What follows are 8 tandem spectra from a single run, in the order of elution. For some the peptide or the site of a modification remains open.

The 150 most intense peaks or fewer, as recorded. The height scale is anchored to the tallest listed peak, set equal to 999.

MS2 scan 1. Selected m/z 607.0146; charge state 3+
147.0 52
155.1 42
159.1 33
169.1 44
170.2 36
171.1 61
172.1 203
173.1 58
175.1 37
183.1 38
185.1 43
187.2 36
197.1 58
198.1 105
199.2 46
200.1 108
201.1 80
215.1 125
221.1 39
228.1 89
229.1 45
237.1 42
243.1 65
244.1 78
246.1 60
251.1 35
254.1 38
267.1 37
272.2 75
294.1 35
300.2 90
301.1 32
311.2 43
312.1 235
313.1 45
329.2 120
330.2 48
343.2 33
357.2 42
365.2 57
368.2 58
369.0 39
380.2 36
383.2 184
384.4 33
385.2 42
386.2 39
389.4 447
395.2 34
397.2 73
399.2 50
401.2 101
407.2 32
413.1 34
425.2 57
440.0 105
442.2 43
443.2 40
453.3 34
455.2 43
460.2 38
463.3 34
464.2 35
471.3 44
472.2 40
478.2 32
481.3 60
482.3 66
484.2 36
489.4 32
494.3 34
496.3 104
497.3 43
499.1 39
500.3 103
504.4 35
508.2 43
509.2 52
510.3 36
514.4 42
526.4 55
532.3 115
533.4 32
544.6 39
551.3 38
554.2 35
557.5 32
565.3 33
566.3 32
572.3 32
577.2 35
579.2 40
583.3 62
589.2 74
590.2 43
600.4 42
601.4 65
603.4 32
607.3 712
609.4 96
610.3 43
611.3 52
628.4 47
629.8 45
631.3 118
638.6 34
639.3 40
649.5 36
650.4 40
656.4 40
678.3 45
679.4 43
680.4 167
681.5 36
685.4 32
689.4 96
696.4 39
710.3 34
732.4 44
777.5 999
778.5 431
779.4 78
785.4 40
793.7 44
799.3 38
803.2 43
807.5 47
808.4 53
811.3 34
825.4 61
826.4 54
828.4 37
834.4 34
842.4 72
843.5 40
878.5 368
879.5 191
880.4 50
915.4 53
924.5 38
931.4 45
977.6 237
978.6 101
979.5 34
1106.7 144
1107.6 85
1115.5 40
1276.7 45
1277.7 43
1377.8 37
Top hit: GR[Deamidated]NLTGLEVTPALLHVK [strong, 90%]
Modified residues: citrullination on R2
Explained intensity: 44%
Precursor neutral mass: 1818.022 Da
Labelled peaks: 147.0 is y1, 187.2 is a2, 198.1 is b2-NH3, 215.1 is b2, 228.1 is y2-H2O, 246.1 is y2, 312.1 is b3-NH3, 329.2 is b3, 383.2 is y3, 384.4 is y3 isotope, 389.4 is y7++, 440.0 is y8++, 442.2 is b4, 496.3 is y4, 497.3 is y4 isotope, 609.4 is y5, 680.4 is y6, 681.5 is y6 isotope, 689.4 is y13++, 777.5 is y7, 778.5 is y7 isotope, 842.4 is b8, 843.5 is b8 isotope, 878.5 is y8, 879.5 is y8 isotope, 977.6 is y9, 978.6 is y9 isotope, 1106.7 is y10, 1107.6 is y10 isotope, 1276.7 is y12, 1277.7 is y12 isotope, 1377.8 is y13

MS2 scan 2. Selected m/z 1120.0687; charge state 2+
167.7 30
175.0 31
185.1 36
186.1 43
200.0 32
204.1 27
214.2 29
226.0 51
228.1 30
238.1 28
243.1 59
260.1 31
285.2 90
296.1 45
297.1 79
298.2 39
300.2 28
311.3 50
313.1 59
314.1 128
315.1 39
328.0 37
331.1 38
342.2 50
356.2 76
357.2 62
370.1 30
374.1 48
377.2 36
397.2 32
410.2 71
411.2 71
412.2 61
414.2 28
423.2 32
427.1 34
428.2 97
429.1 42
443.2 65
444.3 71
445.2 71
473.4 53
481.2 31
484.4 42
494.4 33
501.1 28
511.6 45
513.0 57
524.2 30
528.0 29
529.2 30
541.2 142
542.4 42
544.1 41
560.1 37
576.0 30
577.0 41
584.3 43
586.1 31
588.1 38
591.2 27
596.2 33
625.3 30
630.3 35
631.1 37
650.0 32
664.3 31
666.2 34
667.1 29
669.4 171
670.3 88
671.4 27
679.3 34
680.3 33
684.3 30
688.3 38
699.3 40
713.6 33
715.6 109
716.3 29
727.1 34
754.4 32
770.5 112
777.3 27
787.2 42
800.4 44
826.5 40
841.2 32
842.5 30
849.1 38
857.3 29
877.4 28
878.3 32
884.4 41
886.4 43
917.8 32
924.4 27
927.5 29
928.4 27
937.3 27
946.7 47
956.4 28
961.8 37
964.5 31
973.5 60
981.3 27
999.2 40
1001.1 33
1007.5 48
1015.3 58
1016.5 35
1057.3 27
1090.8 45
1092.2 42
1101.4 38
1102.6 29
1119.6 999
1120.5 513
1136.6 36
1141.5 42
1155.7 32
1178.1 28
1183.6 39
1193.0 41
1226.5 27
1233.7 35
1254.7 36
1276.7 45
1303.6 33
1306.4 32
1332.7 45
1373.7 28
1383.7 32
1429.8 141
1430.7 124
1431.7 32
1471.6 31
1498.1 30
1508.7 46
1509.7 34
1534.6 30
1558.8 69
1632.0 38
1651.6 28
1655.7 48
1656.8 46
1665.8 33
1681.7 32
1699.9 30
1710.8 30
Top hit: NAQNIFC[Carbamidomethyl]DSVYR[Deamidated]TPVVNLK [strong, 85%]; or other [very weak, 15%]
Modified residues: carbamidomethylation on C7 and citrullination on R12
Explained intensity: 16%
Precursor neutral mass: 2238.123 Da
Labelled peaks: 186.1 is b2, 260.1 is y2, 296.1 is b3-H2O, 297.1 is b3-NH3, 314.1 is b3, 356.2 is y3-H2O, 374.1 is y3, 410.2 is b4-H2O, 428.2 is b4, 473.4 is y4, 524.2 is b5-NH3, 541.2 is b5, 542.4 is b5 isotope, 669.4 is y6, 688.3 is b6, 770.5 is y7, 927.5 is y8, 1276.7 is y11, 1373.7 is y12-H2O

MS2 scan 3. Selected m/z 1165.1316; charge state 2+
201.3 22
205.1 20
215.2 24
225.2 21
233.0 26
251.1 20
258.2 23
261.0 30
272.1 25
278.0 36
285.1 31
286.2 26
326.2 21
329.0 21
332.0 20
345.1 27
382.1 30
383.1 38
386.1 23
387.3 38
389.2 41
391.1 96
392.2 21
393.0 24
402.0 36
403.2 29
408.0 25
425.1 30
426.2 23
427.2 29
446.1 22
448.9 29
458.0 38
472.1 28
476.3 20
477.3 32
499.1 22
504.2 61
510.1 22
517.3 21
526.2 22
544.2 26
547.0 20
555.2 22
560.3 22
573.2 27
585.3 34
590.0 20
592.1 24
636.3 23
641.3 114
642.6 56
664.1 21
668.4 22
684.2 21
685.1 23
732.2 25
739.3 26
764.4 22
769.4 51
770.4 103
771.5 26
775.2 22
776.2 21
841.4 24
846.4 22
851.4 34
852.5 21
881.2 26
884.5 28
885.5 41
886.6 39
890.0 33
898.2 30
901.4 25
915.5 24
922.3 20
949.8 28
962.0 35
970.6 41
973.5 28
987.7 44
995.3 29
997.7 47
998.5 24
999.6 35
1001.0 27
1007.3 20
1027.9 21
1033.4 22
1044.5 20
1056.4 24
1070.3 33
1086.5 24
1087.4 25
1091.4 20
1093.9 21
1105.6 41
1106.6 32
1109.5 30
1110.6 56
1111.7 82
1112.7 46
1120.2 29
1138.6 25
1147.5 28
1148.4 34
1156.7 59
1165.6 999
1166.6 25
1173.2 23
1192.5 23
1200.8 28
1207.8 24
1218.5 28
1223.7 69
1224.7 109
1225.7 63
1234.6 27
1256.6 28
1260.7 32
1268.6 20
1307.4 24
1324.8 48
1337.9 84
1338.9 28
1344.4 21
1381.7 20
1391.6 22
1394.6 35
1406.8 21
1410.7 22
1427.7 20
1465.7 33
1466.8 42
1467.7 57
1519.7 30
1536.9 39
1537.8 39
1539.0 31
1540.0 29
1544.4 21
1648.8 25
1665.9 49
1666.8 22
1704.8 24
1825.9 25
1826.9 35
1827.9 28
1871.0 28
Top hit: FGADIC[Carbamidomethyl]QAELIIIDKPHFIK as its M+1 isotope [very strong, 98%]
Modified residues: carbamidomethylation on C6
Explained intensity: 16%
Precursor neutral mass: 2328.249 Da (M+1 peak)
Labelled peaks: 205.1 is b2, 389.2 is y3-H2O, 391.1 is b4, 392.2 is b4 isotope, 504.2 is b5, 526.2 is y4-H2O, 544.2 is y4, 636.3 is a6, 641.3 is y5, 664.1 is b6, 769.4 is y6, 775.2 is b7-NH3, 884.5 is y7, 1087.4 is b10-H2O, 1105.6 is b10, 1106.6 is b10 isotope, 1110.6 is y9, 1218.5 is b11, 1223.7 is y10, 1427.7 is b13-NH3, 1465.7 is y12, 1536.9 is y13, 1537.8 is y13 isotope

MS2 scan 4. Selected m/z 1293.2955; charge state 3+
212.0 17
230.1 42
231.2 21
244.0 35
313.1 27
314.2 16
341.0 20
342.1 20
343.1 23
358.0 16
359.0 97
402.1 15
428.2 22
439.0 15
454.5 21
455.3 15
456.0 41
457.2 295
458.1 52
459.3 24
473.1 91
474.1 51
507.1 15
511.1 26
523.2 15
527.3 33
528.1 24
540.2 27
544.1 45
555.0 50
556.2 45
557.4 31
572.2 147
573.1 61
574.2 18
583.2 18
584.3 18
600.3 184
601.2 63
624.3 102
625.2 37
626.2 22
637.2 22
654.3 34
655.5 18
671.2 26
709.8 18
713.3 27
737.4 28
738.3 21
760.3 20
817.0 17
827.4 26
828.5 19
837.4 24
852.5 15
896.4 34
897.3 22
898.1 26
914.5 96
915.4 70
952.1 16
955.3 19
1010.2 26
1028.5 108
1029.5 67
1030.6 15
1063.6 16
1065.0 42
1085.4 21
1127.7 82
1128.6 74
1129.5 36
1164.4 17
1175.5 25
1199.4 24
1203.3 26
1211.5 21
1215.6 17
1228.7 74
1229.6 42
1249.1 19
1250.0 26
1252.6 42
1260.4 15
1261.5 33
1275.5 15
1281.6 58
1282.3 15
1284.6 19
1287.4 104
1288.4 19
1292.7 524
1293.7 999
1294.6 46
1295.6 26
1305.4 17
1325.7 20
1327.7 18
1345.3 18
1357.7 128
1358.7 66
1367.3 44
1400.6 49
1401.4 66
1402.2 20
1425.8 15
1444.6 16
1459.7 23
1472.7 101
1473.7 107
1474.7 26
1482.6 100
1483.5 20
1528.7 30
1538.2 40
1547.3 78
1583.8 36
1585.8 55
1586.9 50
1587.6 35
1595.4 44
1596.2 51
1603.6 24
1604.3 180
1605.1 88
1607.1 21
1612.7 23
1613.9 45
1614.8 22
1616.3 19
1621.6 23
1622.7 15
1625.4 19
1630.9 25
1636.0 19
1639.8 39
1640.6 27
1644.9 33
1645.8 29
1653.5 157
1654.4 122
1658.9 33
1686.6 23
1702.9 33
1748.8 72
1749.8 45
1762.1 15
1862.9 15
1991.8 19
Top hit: DNENVVNEYSSELEKHQLYIDETVNSN[Deamidated]IPTNLR [very weak, 25%]; or DNEN[Deamidated]VVNEYSSELEKHQLYIDETVNSNIPTNLR [very weak, 15%]; or DNENVVNEYSSELEKHQLYIDETVNSNIPTNLR as its M+1 isotope [very weak, 10%]; or DNENVVN[Deamidated]EYSSELEKHQLYIDETVNSNIPTNLR [very weak, 10%]; or other [weak, 40%]
Precursor neutral mass: 3876.865 Da
Labelled peaks (top candidate): 212.0 is b2-H2O, 230.1 is b2, 341.0 is b3-H2O, 342.1 is b3-NH3, 359.0 is b3, 402.1 is y3, 456.0 is b4-NH3, 473.1 is b4, 572.2 is b5, 573.1 is b5 isotope, 600.3 is y5, 601.2 is y5 isotope, 624.3 is b16-H2O+++ or b16-NH3+++, 654.3 is b6-NH3, 671.2 is b6, 713.3 is y6, 737.4 is y13++, 896.4 is b8-H2O, 897.3 is b8-H2O isotope, 914.5 is b8, 915.4 is y8, 1029.5 is y9, 1030.6 is y9 isotope, 1164.4 is b10, 1203.3 is b20++, 1229.6 is y11, 1250.0 is y21++, 1287.4 is parent-H2O+++, 1357.7 is y23++, 1358.7 is y12, 1401.4 is y24++, 1473.7 is y13, 1474.7 is y13 isotope, 1482.6 is y25++ or b25++, 1538.2 is y26-H2O++, 1547.3 is y26++, 1595.4 is y27-H2O++, 1604.3 is y27++, 1622.7 is b14, 1630.9 is b28-H2O++, 1639.8 is b28++, 1644.9 is y28-H2O++, 1653.5 is y28++, 1749.8 is y15, 1862.9 is y16

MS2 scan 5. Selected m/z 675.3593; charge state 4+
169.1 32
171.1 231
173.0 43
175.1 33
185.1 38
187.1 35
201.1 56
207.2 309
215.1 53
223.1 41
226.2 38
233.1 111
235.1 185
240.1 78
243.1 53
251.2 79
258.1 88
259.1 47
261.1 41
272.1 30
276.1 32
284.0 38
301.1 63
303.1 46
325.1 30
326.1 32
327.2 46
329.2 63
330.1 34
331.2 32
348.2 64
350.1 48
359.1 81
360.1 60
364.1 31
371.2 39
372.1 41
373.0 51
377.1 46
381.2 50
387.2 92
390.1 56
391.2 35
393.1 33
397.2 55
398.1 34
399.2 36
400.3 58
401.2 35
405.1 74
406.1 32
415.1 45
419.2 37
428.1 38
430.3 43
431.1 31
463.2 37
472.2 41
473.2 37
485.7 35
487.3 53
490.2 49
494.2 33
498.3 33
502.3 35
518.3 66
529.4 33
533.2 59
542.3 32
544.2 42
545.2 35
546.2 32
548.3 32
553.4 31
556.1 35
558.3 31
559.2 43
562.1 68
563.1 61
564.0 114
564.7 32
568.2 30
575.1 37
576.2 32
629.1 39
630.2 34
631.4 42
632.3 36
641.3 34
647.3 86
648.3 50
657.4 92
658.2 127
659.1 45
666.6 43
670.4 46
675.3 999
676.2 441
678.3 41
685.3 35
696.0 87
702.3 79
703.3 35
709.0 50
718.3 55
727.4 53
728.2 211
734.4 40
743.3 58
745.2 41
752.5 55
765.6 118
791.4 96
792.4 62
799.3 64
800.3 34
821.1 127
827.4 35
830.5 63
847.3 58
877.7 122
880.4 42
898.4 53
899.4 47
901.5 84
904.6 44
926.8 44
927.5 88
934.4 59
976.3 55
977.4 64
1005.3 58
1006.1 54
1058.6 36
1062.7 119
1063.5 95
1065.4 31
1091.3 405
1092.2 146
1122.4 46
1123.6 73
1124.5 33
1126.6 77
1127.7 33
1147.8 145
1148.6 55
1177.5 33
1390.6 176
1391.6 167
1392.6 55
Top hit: AVSFIGN[Deamidated]GVVIHLPGLFEEAEKNEK [moderate, 80%]; or other [very weak, 20%]
Precursor neutral mass: 2697.408 Da
Labelled peaks: 171.1 is b2, 240.1 is b3-H2O, 258.1 is b3 or y2-H2O, 276.1 is y2, 387.2 is b4-H2O, 390.1 is y3, 405.1 is b4, 558.3 is b6-NH3, 647.3 is y5, 696.0 is y12++, 718.3 is y6, 752.5 is y13++, 821.1 is y14++, 847.3 is y7, 877.7 is y15++, 976.3 is y8, 1005.3 is y18++, 1058.6 is b11, 1062.7 is y19++, 1091.3 is y20++ or b21++, 1123.6 is y9, 1124.5 is y9 isotope, 1147.8 is y21++, 1390.6 is y12, 1391.6 is y12 isotope

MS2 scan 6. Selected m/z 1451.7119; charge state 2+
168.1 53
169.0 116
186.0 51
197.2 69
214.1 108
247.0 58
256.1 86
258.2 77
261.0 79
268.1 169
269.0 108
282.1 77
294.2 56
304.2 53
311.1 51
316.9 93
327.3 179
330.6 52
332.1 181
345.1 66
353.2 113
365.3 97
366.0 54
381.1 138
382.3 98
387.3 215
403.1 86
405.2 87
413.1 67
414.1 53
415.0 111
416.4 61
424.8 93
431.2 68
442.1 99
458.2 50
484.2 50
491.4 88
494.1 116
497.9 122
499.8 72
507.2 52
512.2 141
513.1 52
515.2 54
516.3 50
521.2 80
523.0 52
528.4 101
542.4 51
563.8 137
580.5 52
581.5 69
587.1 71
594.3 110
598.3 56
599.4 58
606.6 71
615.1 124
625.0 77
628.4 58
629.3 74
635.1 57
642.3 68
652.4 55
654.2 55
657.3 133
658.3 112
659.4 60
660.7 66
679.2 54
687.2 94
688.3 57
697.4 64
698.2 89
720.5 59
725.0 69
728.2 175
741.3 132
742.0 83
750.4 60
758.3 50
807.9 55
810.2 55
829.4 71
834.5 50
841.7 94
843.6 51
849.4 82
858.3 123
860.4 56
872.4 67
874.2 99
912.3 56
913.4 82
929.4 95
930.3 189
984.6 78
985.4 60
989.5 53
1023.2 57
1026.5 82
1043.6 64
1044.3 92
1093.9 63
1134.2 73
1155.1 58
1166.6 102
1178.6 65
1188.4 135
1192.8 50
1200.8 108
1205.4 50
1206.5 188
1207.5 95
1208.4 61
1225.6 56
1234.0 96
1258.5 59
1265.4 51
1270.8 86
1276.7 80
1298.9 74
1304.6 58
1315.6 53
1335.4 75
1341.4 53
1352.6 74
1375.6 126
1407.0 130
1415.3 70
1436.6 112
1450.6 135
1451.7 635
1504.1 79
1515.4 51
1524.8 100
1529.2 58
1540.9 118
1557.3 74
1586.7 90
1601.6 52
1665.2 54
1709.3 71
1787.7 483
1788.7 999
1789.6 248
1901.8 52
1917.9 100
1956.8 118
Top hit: LAAAMPVAFLEPQLNEYNAC[Carbamidomethyl]SVYTTK as its M+1 isotope [weak, 45%]; or LAAAMPVAFLEPQLN[Deamidated]EYNAC[Carbamidomethyl]SVYTTK [very weak, 35%]; or LAAAMPVAFLEPQ[Deamidated]LNEYNAC[Carbamidomethyl]SVYTTK [very weak, 15%]
Precursor neutral mass: 2901.409 Da (M+1 peak)
Labelled peaks (top candidate): 256.1 is b3, 327.3 is b4, 332.1 is y3-NH3, 458.2 is b5, 494.1 is y4-H2O, 512.2 is y4, 513.1 is y4 isotope, 594.3 is y5-NH3, 654.2 is b7, 697.4 is a8, 698.2 is y6, 858.3 is y7, 872.4 is b9, 912.3 is y8-NH3, 929.4 is y8, 1043.6 is y9, 1206.5 is y10, 1207.5 is y10 isotope, 1335.4 is y11, 1787.7 is y15

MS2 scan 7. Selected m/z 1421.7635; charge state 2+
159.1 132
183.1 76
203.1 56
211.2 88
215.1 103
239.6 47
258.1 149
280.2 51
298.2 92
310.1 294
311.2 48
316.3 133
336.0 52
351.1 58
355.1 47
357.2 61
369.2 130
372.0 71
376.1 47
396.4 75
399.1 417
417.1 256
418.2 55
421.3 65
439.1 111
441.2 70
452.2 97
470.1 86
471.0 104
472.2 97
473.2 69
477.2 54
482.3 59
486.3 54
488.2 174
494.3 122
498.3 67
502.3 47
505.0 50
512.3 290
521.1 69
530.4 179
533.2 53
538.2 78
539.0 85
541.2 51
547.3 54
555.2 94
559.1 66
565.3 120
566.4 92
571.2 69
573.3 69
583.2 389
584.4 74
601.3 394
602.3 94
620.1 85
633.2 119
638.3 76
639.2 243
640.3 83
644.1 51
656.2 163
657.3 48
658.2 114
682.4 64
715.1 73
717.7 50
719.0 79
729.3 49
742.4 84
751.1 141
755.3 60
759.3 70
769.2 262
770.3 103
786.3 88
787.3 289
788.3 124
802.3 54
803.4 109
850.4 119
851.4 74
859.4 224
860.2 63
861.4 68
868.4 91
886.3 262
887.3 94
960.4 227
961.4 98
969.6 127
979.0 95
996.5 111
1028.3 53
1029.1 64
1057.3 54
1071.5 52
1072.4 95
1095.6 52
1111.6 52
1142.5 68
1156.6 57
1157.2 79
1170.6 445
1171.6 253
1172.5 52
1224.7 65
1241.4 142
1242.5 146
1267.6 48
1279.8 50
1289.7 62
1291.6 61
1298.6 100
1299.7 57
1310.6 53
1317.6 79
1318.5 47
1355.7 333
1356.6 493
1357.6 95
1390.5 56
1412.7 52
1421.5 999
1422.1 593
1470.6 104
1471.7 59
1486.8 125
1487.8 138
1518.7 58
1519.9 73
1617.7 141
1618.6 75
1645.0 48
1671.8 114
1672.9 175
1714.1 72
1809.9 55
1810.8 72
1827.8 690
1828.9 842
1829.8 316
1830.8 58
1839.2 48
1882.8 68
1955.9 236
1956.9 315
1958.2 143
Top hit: TTITIAWVKPLFDGGAPITGYTVEYK as its M+1 isotope [very strong, 99%]
Modified residues: none
Explained intensity: 49%
Precursor neutral mass: 2841.512 Da (M+1 peak)
Labelled peaks: 159.1 is immonium W, 203.1 is b2, 298.2 is b3-H2O, 310.1 is y2, 316.3 is b3, 399.1 is b4-H2O, 417.1 is b4, 418.2 is b4 isotope, 421.3 is y3-H2O, 439.1 is y3, 502.3 is a5, 512.3 is b5-H2O, 530.4 is b5, 538.2 is y4, 573.3 is a6, 583.2 is b6-H2O, 584.4 is b6-H2O isotope, 601.3 is b6, 602.3 is b6 isotope, 639.2 is y5, 640.3 is y5 isotope, 759.3 is a7, 787.3 is b7, 788.3 is b7 isotope, 802.3 is y6, 859.4 is y7, 860.2 is y7 isotope, 868.4 is b8-H2O, 886.3 is b8, 887.3 is b8 isotope, 960.4 is y8, 961.4 is y8 isotope, 996.5 is b9-H2O, 1111.6 is b10, 1156.6 is y21++, 1170.6 is y10, 1171.6 is y10 isotope, 1224.7 is b11, 1298.6 is y12, 1299.7 is y12 isotope, 1355.7 is y13, 1470.6 is y14, 1471.7 is y14 isotope, 1486.8 is b13, 1487.8 is b13 isotope, 1617.7 is y15, 1618.6 is y15 isotope, 1671.8 is b16, 1809.9 is y17-H2O, 1810.8 is y17-NH3, 1827.8 is y17, 1828.9 is y17 isotope, 1955.9 is y18, 1956.9 is y18 isotope

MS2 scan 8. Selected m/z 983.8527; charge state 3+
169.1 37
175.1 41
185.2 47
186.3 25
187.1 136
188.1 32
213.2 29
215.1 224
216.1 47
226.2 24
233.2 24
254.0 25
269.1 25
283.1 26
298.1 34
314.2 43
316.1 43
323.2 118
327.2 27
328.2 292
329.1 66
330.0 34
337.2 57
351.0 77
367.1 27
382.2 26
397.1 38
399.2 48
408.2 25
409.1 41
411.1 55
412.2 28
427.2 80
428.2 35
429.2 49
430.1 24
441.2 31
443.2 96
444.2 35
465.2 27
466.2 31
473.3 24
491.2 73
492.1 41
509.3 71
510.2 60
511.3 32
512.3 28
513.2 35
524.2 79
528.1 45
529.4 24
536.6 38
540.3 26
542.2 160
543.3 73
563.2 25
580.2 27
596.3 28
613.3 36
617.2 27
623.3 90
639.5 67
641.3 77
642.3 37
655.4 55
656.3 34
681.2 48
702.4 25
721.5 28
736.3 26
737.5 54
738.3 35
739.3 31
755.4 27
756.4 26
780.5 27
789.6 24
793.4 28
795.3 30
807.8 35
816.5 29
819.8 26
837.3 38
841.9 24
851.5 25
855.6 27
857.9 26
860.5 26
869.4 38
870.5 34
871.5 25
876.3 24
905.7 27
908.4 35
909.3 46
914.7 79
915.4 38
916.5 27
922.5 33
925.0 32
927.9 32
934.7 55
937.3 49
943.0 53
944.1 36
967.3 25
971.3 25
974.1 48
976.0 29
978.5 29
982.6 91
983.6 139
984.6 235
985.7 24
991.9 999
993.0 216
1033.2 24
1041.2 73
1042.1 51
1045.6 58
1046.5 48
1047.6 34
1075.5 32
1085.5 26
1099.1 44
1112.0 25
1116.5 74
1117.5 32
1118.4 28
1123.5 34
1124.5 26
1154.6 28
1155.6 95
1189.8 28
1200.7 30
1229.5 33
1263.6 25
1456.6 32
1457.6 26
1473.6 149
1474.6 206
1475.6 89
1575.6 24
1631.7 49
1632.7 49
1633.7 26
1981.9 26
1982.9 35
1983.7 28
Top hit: TIIVDVLDVPGPVGTPFLAHNLTNESCK [very strong, 99%]
Modified residues: none
Explained intensity: 34%
Precursor neutral mass: 2948.536 Da
Labelled peaks: 187.1 is a2, 215.1 is b2, 328.2 is b3, 337.2 is y3, 427.2 is b4, 466.2 is y4, 542.2 is b5, 543.3 is b5 isotope, 580.2 is y5, 623.3 is b6-H2O, 641.3 is b6, 642.3 is b6 isotope, 681.2 is y6, 869.4 is b8, 908.4 is y8, 991.9 is y19++, 1116.5 is y10, 1117.5 is y10 isotope, 1229.5 is y11, 1473.6 is y13, 1631.7 is y15, 1632.7 is y15 isotope, 1981.9 is y19, 1982.9 is y19 isotope

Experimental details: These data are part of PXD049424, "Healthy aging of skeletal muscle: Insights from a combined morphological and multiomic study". The sample material stems from Homo sapiens. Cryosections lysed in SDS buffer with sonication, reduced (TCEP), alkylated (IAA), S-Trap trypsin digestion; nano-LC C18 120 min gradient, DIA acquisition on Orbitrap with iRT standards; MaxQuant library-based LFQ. Digest: trypsin. Instrument = Orbitrap Fusion Lumos; fragmentation = HCD. Fragment masses are of low resolution, good to about 0.5 m/z.